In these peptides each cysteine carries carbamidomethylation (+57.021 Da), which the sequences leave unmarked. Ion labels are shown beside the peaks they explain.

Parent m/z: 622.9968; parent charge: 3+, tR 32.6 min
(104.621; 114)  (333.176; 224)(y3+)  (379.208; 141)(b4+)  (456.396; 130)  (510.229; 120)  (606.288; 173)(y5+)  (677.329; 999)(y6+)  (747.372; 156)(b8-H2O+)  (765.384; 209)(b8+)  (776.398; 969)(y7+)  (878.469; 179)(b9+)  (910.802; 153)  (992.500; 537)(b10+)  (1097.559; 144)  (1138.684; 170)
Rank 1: VAHALESGLNVVACIGEK
Chance of being right: 90%
Modifications: only the fixed ones; Theoretical neutral mass: 1865.9669 Da; Bond coverage: 8 of 17; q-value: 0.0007; Taxon: Periplaneta americana; Observed mass: 1865.969 Da; Residues the ladder does not order: V1-A4, L5-G8, C14-I15, G16-K18

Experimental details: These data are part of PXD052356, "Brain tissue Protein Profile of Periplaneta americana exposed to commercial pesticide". The material is from Periplaneta americana. Sample conditions: material: brain tissue; treatment: commercial pesticide (Laxman Rekha). Proteins were subjected to digestion with trypsin. Instrument used: Q Exactive. Fragmentation used: HCD.